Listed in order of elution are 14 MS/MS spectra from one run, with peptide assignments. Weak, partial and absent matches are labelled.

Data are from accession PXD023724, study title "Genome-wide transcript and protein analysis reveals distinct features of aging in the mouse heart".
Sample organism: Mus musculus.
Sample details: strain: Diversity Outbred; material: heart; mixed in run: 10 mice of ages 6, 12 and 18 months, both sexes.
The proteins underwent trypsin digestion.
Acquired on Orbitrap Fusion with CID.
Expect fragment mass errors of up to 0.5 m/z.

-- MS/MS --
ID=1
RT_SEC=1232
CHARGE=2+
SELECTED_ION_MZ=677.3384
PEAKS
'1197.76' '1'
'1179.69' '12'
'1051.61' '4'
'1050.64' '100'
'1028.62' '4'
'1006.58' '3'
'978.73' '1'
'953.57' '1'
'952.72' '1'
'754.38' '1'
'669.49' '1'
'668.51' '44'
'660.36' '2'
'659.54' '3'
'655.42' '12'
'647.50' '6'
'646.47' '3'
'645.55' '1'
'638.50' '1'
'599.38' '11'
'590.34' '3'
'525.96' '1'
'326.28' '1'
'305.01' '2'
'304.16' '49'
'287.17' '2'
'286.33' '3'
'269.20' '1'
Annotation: no assignments
Peptide call: unidentified

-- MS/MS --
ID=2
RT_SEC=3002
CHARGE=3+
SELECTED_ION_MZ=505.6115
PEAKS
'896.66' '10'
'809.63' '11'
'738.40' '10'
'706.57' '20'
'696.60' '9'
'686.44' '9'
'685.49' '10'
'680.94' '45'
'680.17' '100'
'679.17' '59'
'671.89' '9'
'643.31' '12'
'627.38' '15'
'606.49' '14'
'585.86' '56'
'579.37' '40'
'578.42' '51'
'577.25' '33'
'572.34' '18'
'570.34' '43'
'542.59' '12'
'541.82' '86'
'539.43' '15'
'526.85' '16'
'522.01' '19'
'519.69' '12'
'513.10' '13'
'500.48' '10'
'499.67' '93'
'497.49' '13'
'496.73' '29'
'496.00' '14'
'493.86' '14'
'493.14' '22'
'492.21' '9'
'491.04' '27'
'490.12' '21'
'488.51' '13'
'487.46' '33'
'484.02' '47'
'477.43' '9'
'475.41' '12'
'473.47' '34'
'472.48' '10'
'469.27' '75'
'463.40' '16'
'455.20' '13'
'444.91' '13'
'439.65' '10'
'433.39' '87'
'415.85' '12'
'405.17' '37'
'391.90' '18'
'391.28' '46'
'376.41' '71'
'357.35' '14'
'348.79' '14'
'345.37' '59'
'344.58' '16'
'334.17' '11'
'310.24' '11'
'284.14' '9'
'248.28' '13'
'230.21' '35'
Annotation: 376.41 -> y1 +K[+229.1629], 433.39 -> y2 +G, 472.48 -> y6^2, 522.01 -> y7^2 +V, 585.86 -> y8^2 +Q, 345.37 -> b1 +[+229.1629]-D, 572.34 -> b3 +QV, 685.49 -> b4 +I, 541.82 -> b7^2 +YPD[+21.9819], 415.85 -> y5^2 or b5-H2O^2, 473.47 -> b6^2 or b2, 570.34 -> y3 or b8^2
Peptide call: [+229.1629]-DQVIYPDGK[+229.1629] and a sodium ion in place of a proton (+21.982 Da), position not fixed by the fragments
Probability correct: 0.90
Other contenders: none
Source protein: ATP-binding cassette sub-family D member 3 (Abcd3, P55096)

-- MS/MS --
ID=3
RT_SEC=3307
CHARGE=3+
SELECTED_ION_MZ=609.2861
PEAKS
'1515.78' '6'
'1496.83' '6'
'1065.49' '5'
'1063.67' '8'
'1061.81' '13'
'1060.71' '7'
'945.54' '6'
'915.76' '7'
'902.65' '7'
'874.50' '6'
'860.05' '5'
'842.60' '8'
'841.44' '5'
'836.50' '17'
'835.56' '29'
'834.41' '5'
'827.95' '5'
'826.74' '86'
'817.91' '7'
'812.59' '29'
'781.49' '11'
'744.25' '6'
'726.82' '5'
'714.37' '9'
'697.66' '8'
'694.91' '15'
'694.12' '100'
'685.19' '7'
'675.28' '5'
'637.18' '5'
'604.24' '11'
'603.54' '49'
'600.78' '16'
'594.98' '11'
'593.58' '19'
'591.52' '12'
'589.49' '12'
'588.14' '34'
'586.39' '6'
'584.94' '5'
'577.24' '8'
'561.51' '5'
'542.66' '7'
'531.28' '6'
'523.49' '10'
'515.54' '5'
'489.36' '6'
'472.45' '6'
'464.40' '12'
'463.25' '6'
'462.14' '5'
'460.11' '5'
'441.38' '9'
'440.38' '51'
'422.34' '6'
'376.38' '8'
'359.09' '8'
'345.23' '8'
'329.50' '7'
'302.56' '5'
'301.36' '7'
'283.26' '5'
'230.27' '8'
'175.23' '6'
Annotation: 175.23 -> y1 +R, 440.38 -> y4 +GAH, 577.24 -> y5 +D[+21.9819], 523.49 -> y9^2, 301.36 -> b1 +[+229.1629]-A, 464.40 -> b2 +Y, 561.51 -> b3 +P, 781.49 -> b5 +GY, 694.12 -> b10^2, 826.74 -> b13^2 +GAH, 422.34 -> y4-H2O, 588.14 -> b8-H2O^2, 1496.83 -> b12-H2O, 603.54 -> p-H2O^3, 441.38 -> y4 isotope
Peptide call: [+229.1629]-AYPGYYFTGDGAHR + a sodium ion in place of a proton (+21.982 Da) (site open)
Probability correct: 0.90
Other contenders: none
Source protein: Acetyl-coenzyme A synthetase 2-like, mitochondrial (Acss1, Q99NB1)

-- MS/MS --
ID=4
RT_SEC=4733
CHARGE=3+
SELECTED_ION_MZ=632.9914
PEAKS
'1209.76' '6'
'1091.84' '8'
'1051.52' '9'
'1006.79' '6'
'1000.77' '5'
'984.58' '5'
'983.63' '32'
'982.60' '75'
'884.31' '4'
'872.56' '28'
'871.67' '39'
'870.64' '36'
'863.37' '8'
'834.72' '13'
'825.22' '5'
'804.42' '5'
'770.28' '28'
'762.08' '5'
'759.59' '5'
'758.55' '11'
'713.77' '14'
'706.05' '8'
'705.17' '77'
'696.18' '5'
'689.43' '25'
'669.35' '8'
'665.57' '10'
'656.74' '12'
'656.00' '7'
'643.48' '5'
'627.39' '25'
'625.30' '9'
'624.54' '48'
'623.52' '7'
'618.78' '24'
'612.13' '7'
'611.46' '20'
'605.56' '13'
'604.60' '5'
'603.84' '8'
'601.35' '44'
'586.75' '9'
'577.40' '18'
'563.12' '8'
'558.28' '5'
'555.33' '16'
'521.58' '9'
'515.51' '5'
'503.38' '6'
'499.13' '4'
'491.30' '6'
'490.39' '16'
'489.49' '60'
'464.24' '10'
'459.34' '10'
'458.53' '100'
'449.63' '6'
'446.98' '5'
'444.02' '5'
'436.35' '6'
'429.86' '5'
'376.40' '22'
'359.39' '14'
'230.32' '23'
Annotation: no assignments
Peptide call: not identified

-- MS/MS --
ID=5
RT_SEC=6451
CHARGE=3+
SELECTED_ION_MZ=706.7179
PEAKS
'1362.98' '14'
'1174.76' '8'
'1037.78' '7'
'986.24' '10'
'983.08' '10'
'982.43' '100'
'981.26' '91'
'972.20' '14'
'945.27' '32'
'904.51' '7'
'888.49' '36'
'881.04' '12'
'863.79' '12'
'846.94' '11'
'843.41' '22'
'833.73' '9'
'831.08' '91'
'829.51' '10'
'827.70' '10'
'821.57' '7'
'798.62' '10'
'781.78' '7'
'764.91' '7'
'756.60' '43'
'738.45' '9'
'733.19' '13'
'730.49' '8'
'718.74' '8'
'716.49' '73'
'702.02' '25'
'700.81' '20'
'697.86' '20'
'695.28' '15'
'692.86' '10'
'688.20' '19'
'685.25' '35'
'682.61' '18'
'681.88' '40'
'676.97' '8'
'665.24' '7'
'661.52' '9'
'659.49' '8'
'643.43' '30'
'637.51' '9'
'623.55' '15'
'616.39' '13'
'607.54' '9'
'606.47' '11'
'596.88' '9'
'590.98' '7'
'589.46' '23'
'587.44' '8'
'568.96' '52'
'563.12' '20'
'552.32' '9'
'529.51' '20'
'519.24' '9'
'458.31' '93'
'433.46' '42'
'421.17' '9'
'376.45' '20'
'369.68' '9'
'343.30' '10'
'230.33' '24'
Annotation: no assignments
Peptide call: not identified

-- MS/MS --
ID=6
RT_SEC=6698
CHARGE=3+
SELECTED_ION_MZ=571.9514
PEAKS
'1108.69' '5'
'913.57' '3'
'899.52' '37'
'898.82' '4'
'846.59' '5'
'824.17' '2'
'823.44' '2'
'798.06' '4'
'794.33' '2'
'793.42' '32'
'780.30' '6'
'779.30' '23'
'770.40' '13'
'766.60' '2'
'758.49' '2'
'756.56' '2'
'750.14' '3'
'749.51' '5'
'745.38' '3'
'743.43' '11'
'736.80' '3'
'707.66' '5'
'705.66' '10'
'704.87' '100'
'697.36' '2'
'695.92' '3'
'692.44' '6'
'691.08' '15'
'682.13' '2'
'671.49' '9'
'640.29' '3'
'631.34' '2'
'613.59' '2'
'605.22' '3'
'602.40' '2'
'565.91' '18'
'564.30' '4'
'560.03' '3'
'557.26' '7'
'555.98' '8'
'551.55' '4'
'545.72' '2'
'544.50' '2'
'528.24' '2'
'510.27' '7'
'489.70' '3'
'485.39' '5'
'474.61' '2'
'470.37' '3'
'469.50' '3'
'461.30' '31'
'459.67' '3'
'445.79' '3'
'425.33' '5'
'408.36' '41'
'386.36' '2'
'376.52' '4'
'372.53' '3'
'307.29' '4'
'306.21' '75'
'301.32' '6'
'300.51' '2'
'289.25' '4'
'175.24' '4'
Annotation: 175.24 -> y1 +R, 306.21 -> y2 +M, 408.36 -> y7^2, 707.66 -> y12^2, 301.32 -> b1 +[+229.1629]-A, 485.39 -> b3 +PS, 671.49 -> b4 +W, 899.52 -> b6 +ID, 704.87 -> b11^2, 770.40 -> b12^2 +M, 289.25 -> y2-NH3, 695.92 -> b11-H2O^2, 565.91 -> p-H2O^3
Peptide call: [+229.1629]-APSWIDTGLSEMR + a sodium ion in place of a proton (+21.982 Da) (site open)
Probability correct: 0.90
Other contenders: none
Source protein: Alpha-crystallin B chain (Cryab, P23927)

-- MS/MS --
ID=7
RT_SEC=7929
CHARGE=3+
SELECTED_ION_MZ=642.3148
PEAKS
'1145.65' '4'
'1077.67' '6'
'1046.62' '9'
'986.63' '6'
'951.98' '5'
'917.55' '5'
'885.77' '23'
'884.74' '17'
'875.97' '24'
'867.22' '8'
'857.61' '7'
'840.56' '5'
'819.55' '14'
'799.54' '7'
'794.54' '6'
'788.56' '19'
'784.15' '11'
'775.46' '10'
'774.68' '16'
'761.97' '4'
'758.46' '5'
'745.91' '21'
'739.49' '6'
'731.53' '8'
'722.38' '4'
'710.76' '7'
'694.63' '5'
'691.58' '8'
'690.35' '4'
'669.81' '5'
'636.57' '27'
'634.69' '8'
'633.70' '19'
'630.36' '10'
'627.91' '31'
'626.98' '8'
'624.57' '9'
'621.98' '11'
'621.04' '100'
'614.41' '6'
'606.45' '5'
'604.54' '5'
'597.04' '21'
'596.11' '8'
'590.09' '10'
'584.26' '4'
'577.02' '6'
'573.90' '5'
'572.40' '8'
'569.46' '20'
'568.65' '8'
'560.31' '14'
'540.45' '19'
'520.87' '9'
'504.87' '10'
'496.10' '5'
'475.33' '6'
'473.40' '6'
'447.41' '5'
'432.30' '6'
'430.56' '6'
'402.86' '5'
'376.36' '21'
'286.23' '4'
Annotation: 572.40 -> y4, 758.46 -> y5 +W, 857.61 -> y6 +V, 504.87 -> y7^2 +E[+21.9819], 569.46 -> y8^2 +E, 633.70 -> y9^2 +E, 784.15 -> y12^2 +SNV, 560.31 -> b3 +[+229.1629]-ESN, 788.56 -> b5 +VE, 917.55 -> b6 +E, 584.26 -> b8^2 +E[+21.9819]V, 745.91 -> b10^2 +WH, 819.55 -> b11^2 +F, 875.97 -> b12^2 +L, 636.57 -> p-H2O^3
Peptide call: [+229.1629]-ESNVEEEVWHFLR, carrying a sodium ion in place of a proton (+21.982 Da) at an undetermined site
Probability correct: 0.90
Other contenders: none
Source protein: Inorganic pyrophosphatase 2, mitochondrial (Ppa2, Q91VM9)

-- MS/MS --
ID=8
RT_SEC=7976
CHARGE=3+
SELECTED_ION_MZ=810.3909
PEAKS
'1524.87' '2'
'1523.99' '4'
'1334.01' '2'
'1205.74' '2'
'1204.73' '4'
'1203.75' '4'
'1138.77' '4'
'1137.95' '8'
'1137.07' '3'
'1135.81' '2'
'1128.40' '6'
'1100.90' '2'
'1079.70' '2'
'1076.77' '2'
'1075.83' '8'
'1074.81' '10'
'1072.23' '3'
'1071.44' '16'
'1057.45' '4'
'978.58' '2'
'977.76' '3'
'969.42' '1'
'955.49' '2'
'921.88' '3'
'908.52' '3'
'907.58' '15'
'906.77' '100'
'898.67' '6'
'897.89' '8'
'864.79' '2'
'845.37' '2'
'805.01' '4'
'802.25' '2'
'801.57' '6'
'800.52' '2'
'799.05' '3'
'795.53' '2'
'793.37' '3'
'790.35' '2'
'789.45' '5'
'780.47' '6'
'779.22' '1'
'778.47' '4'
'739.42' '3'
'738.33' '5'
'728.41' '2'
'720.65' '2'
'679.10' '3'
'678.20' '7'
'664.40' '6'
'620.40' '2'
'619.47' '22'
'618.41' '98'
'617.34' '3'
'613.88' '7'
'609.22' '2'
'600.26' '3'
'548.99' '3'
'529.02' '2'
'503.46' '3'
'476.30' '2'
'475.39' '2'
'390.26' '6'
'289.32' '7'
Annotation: 289.32 -> y2 +NR, 977.76 -> y8, 1074.81 -> y9 +P, 1203.75 -> y10 +E, 678.20 -> y11^2 +E[+21.9819], 801.57 -> y13^2 +SC[+57.0215], 906.77 -> y15^2 +PI, 390.26 -> b1 +[+229.1629]-C[+57.0215], 503.46 -> b2 +I, 618.41 -> b3 +D, 1071.44 -> b16^2, 1128.40 -> b17^2 +N, 897.89 -> y15-H2O^2 or y15-NH3^2, 619.47 -> b3 isotope, 1075.83 -> y9 isotope
Peptide call: [+229.1629]-C[+57.0215]IDPISC[+57.0215]EEPYLLIGENR + a sodium ion in place of a proton (+21.982 Da) (site open)
Probability correct: 0.90
Other contenders: none
Source protein: Fibulin-5 (Fbln5, Q9WVH9)

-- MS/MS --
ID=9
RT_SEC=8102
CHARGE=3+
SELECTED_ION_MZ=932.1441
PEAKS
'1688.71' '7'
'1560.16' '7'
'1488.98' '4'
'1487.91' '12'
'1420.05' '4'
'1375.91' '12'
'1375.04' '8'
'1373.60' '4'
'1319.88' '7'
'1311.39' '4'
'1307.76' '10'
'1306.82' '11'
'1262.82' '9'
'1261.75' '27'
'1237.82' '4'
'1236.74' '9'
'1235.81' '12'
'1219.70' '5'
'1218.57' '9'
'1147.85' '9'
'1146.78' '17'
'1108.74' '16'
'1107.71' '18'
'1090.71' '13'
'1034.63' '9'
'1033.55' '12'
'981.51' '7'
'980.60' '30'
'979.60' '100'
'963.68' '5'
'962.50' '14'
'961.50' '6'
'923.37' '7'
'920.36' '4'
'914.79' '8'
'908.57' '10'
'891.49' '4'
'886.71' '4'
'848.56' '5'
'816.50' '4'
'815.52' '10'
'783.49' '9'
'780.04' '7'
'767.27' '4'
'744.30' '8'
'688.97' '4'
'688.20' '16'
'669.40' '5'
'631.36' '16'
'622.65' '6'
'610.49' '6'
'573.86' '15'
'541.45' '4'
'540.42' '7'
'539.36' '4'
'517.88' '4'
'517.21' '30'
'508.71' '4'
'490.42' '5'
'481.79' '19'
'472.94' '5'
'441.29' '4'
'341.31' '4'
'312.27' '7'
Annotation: 312.27 -> y2 +HR, 441.29 -> y3 +E, 540.42 -> y4 +V, 669.40 -> y5 +E, 783.49 -> y6 +N, 979.60 -> y8 +PV, 490.42 -> y8^2, 1107.71 -> y9 +Q, 1236.74 -> y10 +Q[+0.9840], 815.52 -> b5, 962.50 -> b6 +F, 1033.55 -> b7 +A, 1146.78 -> b8 +I, 1261.75 -> b9 +D, 688.20 -> b10^2 +L, 1487.91 -> b11 +I, 744.30 -> b11^2, 961.50 -> y8-H2O, 1090.71 -> y9-NH3, 1218.57 -> y21^2 or y10-H2O, 816.50 -> b5 isotope, 963.68 -> b6 isotope, 980.60 -> y8 isotope, 1034.63 -> b7 isotope, 1147.85 -> b8 isotope, 1237.82 -> y10 isotope, 1262.82 -> b9 isotope, 1488.98 -> b11 isotope
Peptide call: [+229.1629]-EVNENFAIDLIAQ[+0.9840]QPVNEVEHR
Probability correct: 0.50
Other contenders: [+229.1629]-EVNENFAIDLIAQQ[+0.9840]PVNEVEHR (0.50)
Too few site-determining ions to place the modification firmly.
Source protein: NADH dehydrogenase [ubiquinone] iron-sulfur protein 6, mitochondrial (Ndufs6, P52503)

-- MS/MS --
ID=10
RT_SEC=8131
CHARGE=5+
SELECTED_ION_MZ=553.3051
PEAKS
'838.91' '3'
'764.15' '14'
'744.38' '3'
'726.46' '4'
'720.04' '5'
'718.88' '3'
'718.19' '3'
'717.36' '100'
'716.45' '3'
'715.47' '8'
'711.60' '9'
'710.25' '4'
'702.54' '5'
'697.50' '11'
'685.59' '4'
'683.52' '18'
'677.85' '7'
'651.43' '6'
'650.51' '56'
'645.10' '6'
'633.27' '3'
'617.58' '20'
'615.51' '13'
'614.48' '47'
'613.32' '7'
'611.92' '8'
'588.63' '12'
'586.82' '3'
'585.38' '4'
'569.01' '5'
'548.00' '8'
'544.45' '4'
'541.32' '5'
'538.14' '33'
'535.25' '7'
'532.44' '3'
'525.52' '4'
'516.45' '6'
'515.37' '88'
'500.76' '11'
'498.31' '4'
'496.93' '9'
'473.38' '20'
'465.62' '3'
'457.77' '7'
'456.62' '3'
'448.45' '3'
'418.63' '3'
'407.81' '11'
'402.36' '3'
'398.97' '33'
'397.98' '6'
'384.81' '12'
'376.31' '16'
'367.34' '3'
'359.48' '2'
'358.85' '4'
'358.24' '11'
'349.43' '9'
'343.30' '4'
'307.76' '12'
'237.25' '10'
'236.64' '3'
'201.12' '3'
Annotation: 376.31 -> y1 +K[+229.1629], 473.38 -> y2 +P, 237.25 -> y2^2, 588.63 -> y13^3, 617.58 -> y14^3 +S, 650.51 -> y15^3 +V, 683.52 -> y16^3 +V, 717.36 -> y17^3 +T, 402.36 -> b2 +[+229.1629]-GD, 515.37 -> b3 +I, 614.48 -> b4 +V, 307.76 -> b4^2, 715.47 -> b5 +T, 407.81 -> b6^2 +V, 697.50 -> b5-H2O, 358.24 -> y1-H2O or b5^2, 516.45 -> b3 isotope, 615.51 -> b4 isotope
Peptide call: [+229.1629]-GDIVTVVSPALLDRETLENPK[+229.1629] plus a calcium ion in place of two protons (+37.947 Da), site not determined
Probability correct: 0.90
Other contenders: none

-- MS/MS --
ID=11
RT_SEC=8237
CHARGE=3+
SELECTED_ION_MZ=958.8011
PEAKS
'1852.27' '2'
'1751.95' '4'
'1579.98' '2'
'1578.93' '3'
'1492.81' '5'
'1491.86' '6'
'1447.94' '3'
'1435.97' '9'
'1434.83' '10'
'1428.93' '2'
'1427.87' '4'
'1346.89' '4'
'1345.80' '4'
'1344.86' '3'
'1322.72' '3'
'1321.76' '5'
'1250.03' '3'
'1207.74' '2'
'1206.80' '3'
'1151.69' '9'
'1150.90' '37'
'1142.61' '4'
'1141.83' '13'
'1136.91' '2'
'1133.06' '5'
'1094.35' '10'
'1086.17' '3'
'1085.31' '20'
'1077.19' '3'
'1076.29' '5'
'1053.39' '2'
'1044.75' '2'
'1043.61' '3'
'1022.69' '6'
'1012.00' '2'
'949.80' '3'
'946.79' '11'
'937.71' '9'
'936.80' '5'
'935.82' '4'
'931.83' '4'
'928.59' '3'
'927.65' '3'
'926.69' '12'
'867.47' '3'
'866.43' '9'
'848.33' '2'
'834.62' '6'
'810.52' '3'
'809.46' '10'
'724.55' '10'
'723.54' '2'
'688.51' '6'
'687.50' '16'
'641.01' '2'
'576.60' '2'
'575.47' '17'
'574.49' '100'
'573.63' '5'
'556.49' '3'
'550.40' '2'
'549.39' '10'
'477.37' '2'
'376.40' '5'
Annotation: 376.40 -> y1 +K[+229.1629], 477.37 -> y2 +T, 574.49 -> y3 +P, 687.50 -> y4 +I, 1022.69 -> y7 +STM[+15.9949], 549.39 -> b3 +[+229.1629]-N[+0.9840]GF, 809.46 -> b5 +PY, 1043.61 -> b7 +FS, 1206.80 -> b8 +Y, 1321.76 -> b9 +D, 1434.83 -> b10 +L, 1491.86 -> b11 +G, 1578.93 -> b12 +S, 926.69 -> b15^2 +GDT, 1094.35 -> b18^2 +STM[+15.9949], 1150.90 -> b19^2 +I, 556.49 -> y3-H2O, 1085.31 -> b18-H2O^2, 1141.83 -> b19-H2O^2, 550.40 -> b3 isotope, 575.47 -> y3 isotope, 688.51 -> y4 isotope, 810.52 -> b5 isotope, 1044.75 -> b7 isotope, 1207.74 -> b8 isotope, 1322.72 -> b9 isotope, 1435.97 -> b10 isotope, 1492.81 -> b11 isotope, 1579.98 -> b12 isotope
Peptide call: [+229.1629]-N[+0.9840]GFPYFSYDLGSGDTSTM[+15.9949]IPTK[+229.1629] picked at isotope +1
Probability correct: 0.75
Other contenders: something else (0.25)

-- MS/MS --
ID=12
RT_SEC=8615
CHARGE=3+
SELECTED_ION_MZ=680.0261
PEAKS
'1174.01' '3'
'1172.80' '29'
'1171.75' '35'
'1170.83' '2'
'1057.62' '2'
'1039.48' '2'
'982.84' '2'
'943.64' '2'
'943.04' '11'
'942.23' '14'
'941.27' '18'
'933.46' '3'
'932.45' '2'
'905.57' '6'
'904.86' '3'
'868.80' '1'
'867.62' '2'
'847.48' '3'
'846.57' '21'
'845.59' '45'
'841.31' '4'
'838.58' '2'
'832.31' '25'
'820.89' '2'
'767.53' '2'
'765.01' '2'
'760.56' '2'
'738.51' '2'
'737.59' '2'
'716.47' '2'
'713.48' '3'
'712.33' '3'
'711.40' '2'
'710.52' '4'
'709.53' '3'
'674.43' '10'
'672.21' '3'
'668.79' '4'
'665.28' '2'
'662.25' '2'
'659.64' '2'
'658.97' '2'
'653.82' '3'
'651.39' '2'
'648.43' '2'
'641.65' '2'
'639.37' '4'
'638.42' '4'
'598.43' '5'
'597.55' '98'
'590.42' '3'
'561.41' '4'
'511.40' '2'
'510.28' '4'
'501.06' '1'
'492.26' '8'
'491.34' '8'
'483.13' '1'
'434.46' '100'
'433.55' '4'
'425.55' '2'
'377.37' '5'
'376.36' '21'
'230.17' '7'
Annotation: 376.36 -> y1 +K[+229.1629], 651.39 -> y10^2, 491.34 -> b3 +[+229.1629]-GFG, 638.42 -> b4 +F, 1171.75 -> b9, 832.31 -> b14^2, 709.53 -> a5, 434.46 -> b2 or y6^2, 674.43 -> p-H2O^3, 377.37 -> y1 isotope, 1172.80 -> b9 isotope
Peptide call: [+229.1629]-GFGFVTFADPASVDK[+229.1629], carrying a sodium ion in place of a proton (+21.982 Da) at an undetermined site
Probability correct: 0.90
Other contenders: none
Source protein: RNA-binding protein Musashi homolog 2 (Msi2, Q920Q6)

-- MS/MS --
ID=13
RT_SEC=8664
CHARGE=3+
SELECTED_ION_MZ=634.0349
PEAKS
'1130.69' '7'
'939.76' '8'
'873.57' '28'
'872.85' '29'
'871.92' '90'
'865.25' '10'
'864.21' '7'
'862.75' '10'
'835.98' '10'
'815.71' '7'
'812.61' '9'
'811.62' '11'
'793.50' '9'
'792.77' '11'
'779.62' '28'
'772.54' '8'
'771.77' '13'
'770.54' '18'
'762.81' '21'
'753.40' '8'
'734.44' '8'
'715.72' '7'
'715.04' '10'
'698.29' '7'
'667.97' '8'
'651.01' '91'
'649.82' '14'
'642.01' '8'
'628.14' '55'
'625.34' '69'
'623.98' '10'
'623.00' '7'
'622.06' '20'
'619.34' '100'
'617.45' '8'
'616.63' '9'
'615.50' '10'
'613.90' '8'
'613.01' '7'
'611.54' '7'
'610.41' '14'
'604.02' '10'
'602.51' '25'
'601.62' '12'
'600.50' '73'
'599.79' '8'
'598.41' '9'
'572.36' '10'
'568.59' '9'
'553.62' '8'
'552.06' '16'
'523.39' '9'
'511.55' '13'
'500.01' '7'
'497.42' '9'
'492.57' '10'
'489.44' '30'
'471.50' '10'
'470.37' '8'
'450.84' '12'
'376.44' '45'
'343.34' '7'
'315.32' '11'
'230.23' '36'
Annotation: no assignments
Peptide call: unidentified

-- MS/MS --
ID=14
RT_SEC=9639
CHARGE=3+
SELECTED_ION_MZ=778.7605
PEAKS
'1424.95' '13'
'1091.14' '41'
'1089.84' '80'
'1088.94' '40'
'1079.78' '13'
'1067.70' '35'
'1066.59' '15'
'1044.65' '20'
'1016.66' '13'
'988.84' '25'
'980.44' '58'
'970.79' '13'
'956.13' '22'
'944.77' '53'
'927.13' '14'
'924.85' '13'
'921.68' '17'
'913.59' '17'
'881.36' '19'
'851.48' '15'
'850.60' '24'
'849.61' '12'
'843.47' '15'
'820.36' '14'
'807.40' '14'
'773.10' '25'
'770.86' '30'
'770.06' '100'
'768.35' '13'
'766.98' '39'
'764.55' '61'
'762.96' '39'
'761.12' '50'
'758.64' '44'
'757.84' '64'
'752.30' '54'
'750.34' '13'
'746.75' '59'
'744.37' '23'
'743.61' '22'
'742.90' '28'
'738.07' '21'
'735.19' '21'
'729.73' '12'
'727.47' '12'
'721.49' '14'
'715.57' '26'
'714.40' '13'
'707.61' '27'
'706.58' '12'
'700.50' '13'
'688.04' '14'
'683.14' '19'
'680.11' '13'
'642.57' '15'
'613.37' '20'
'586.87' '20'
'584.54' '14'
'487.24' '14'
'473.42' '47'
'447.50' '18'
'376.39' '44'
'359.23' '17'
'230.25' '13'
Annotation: no assignments
Peptide call: not identified